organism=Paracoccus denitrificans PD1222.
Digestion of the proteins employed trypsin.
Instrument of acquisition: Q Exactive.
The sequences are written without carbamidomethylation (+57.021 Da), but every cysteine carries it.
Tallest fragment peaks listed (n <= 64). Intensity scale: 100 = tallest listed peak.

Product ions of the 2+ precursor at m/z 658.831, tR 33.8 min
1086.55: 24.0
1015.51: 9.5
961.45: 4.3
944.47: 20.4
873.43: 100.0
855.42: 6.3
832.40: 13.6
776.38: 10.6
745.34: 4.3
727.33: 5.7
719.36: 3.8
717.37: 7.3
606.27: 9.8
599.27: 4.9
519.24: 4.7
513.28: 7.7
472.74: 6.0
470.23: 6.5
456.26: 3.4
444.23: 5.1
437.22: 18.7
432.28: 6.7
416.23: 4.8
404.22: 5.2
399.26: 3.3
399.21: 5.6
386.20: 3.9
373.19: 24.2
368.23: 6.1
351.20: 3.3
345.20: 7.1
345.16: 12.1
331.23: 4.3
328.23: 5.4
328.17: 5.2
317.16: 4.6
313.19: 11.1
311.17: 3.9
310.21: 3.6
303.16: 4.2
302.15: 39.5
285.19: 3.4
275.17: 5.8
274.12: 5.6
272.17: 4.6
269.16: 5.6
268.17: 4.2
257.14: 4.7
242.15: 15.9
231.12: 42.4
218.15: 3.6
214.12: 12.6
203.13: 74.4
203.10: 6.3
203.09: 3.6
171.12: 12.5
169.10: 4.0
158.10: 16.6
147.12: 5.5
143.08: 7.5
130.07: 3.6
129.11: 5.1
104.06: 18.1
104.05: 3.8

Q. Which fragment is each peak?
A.
275.17	y2
404.22	y3
519.24	y4
606.27	y5
719.36	y6
776.38	y7
873.43	y8
437.22	y8(2+)
944.47	y9
472.74	y9(2+)
1015.51	y10
1086.55	y11
231.12	b2
302.15	b3
373.19	b4
444.23	b5
386.20	y3-18
855.42	y8-18
416.23	a5
214.12	internal-AAA
242.15	internal-VAA
268.17	internal-PGL
311.17	internal-AAAP
313.19	internal-VAAA
470.23	internal-PGLSD
599.27	internal-PGLSDE

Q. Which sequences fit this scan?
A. MVAAAPGLSDEQK
Reliability: secure, 99%

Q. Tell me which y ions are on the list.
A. y2, y3, y4, y5, y6, y7, y8, y9, y10 and y11.

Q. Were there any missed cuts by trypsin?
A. Missed sites: 0.

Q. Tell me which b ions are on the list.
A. b2, b3, b4 and b5.

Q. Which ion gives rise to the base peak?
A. Ion: y8. m/z: 873.43. Corresponds to the last 8 residues (PGLSDEQK), charge 1+.